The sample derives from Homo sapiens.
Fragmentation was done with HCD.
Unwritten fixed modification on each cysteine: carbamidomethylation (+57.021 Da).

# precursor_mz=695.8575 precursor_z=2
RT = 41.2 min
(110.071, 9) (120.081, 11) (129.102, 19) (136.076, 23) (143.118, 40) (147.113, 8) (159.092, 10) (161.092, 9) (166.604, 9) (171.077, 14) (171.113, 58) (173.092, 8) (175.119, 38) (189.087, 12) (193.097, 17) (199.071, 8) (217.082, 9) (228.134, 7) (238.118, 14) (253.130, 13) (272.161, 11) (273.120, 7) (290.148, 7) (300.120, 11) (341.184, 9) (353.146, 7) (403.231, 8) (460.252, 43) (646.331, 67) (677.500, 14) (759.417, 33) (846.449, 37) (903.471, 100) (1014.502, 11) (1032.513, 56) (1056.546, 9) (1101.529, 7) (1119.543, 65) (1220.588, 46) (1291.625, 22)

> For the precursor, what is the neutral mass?
With 1.00728 as the proton mass, (m/z − 1.00728) × 2 = 1389.700 Da.

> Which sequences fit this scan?
VATSEGSLWGLDR (confidence 99%)

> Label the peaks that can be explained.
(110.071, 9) [?] (120.081, 11) [?] (129.102, 19) [?] (136.076, 23) [?] (143.118, 40) [a2+] (147.113, 8) [?] (159.092, 10) [imm(W)] (161.092, 9) [int TS-CO] (166.604, 9) [?] (171.077, 14) [int TS-H2O] (171.113, 58) [b2+] (173.092, 8) [int AT] (175.119, 38) [y1+] (189.087, 12) [int TS] (193.097, 17) [?] (199.071, 8) [int SE-H2O] (217.082, 9) [int SE] (228.134, 7) [?] (238.118, 14) [?] (253.130, 13) [?] (272.161, 11) [b3+] (273.120, 7) [y2-NH3+] (290.148, 7) [y2+] (300.120, 11) [?] (341.184, 9) [b4-H2O+] (353.146, 7) [?] (403.231, 8) [y3+] (460.252, 43) [y4+] (646.331, 67) [y5+] (677.500, 14) [?] (759.417, 33) [y6+] (846.449, 37) [y7+] (903.471, 100) [y8+] (1014.502, 11) [y9-H2O+] (1032.513, 56) [y9+] (1056.546, 9) [?] (1101.529, 7) [y10-H2O+] (1119.543, 65) [y10+] (1220.588, 46) [y11+] (1291.625, 22) [y12+]

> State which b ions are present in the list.
b2 and b3.